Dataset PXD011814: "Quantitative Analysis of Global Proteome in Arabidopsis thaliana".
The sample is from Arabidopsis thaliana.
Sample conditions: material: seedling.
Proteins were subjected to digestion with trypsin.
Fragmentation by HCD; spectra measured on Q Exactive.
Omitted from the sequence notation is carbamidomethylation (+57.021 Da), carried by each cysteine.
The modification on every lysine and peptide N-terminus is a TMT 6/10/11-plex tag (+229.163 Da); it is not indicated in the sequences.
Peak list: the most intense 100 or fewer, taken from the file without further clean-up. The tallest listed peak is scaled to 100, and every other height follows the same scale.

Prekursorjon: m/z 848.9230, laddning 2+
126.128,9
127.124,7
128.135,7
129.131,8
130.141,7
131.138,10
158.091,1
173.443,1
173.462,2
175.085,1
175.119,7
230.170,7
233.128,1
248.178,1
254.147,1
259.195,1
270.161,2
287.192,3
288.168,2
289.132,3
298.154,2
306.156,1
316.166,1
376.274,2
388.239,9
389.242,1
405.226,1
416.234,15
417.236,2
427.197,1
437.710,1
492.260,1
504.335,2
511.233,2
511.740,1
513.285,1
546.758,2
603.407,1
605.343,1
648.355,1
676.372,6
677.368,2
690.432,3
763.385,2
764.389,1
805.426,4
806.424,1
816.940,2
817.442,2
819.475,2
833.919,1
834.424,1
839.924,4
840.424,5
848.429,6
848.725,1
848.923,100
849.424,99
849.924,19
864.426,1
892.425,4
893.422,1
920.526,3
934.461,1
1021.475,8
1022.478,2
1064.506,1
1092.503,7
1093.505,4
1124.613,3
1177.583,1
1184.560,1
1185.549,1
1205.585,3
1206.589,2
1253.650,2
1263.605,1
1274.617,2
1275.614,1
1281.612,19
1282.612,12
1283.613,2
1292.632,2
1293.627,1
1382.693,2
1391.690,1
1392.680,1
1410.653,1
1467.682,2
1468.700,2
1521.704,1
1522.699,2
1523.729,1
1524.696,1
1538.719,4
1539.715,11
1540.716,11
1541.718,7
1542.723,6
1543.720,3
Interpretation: GEPYSEEAISVMR
Estimated confidence: very strong, 99%
Mods: only the fixed ones
Precursor mass error: -1.5 ppm
Share of listed intensity explained: 79%
Bond coverage: 11 of 12
Precursor neutral mass: 1695.831 Da
Interpreted peaks: prec(2+) at 848.923 | prec(2+) M+1 at 849.424 | prec(2+) M+2 at 849.924 | y11 at 1281.612 | b2 at 416.234 | y11 M+1 at 1282.612 | tag reporter at 131.138 | tag reporter at 126.128 | a2 at 388.239 | tag reporter at 129.131 | b7 at 1021.475 | tag reporter at 130.141 | b8 at 1092.503 | tag reporter at 127.124 | intact tag at 230.170 | y1 at 175.119 | tag reporter at 128.135 | y6 at 676.372 | prec-H2O(2+) M+1 at 840.424 | b6 at 892.425 | b8 M+1 at 1093.505 | prec-H2O(2+) at 839.924 | y7 at 805.426 | b9 at 1205.585 | b1 at 287.192 | y2-NH3 at 289.132 | b10 at 1292.632 | b10-H2O at 1274.617 | b7 M+1 at 1022.478 | b5 at 763.385 | b2 M+1 at 417.236 | y11 M+2 at 1283.613 | b9 M+1 at 1206.589 | b10 M+1 at 1293.627 | y10 at 1184.560 | y2 at 306.156 | y4 at 492.260 | b10-H2O M+1 at 1275.614 | b3 at 513.285 | a2 M+1 at 389.242 | y7 M+1 at 806.424 | y12 at 1410.653 | b6 M+1 at 893.422 | y5 at 605.343 | a8 at 1064.506 | y11-H2O at 1263.605 | a1 at 259.195 | b5 M+1 at 764.389 | y3 at 405.226 | b11 at 1391.690 | y1-NH3 at 158.091 | a6 at 864.426 | y8 at 934.461